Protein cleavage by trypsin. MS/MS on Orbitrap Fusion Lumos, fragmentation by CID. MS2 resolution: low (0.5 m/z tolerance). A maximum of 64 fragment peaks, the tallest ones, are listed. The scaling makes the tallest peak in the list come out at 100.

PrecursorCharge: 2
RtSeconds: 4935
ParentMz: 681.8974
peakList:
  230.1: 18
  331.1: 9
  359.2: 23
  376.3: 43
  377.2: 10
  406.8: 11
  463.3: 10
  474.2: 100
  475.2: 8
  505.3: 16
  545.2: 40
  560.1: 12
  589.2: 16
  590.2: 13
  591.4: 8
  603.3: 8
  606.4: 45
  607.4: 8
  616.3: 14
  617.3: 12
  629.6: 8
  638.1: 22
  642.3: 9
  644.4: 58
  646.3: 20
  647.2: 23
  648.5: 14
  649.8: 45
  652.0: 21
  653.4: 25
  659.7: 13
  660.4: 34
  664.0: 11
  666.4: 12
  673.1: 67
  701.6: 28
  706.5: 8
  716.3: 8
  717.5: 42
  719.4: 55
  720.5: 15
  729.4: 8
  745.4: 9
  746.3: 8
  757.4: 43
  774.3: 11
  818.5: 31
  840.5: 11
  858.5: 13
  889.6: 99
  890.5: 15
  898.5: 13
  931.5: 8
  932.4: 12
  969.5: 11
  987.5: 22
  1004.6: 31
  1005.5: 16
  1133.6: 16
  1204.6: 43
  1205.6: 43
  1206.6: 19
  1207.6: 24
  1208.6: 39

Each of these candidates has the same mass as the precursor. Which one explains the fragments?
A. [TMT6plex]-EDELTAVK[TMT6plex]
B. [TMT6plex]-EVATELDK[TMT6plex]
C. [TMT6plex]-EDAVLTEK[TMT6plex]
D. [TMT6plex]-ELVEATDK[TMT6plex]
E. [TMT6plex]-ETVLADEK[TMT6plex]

Option C, [TMT6plex]-EDAVLTEK[TMT6plex]. Matching b and y ions: 10 for A, 4 for B, 14 for C, 4 for D and 6 for E.

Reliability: secure
Peaks accounted for: [(474.2, "b_2"), (889.6, "y_6"), (673.1, "precursor-H2O^2"), (644.4, "b_4"), (719.4, "y_4"), (606.4, "y_3"), (757.4, "b_5"), (376.3, "y_1"), (545.2, "b_3"), (1004.6, "y_7"), (818.5, "y_5"), (359.2, "b_1"), (987.5, "b_7"), (505.3, "y_2"), (1005.5, "y_7 iso1"), (720.5, "y_4 iso1"), (890.5, "y_6 iso1"), (616.3, "a_4"), (858.5, "b_6"), (840.5, "b_6-H2O"), (969.5, "b_7-H2O"), (377.2, "y_1 iso1"), (331.1, "a_1"), (475.2, "b_2 iso1"), (607.4, "y_3 iso1"), (729.4, "a_5")]